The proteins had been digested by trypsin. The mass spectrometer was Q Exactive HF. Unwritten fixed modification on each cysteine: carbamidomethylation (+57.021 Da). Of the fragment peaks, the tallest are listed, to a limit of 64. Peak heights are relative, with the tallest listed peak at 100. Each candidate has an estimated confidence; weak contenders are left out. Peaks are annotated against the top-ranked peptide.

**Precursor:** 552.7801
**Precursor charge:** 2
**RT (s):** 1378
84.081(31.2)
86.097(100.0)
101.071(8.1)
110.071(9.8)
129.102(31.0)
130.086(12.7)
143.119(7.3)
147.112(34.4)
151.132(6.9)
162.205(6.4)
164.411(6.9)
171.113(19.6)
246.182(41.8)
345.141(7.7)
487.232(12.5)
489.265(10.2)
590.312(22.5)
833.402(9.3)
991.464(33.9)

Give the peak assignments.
{"y1": 147.112, "y2": 246.182, "y4": 489.265, "y5": 590.312, "y7": 833.402, "y9": 991.464, "b2": 171.113, "y1-H2O": 129.102, "y1-NH3": 130.086, "y9-H2O 2+": 487.232, "a2": 143.119, "int TDQ": 345.141, "imm. K-NH3": 84.081, "imm. L/I": 86.097, "imm. Q": 101.071}

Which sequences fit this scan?
LGTDQTQDVK 99%

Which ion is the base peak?
The peak at m/z 86.097 is assigned to imm. L/I, which represents the immonium ion of leucine or isoleucine.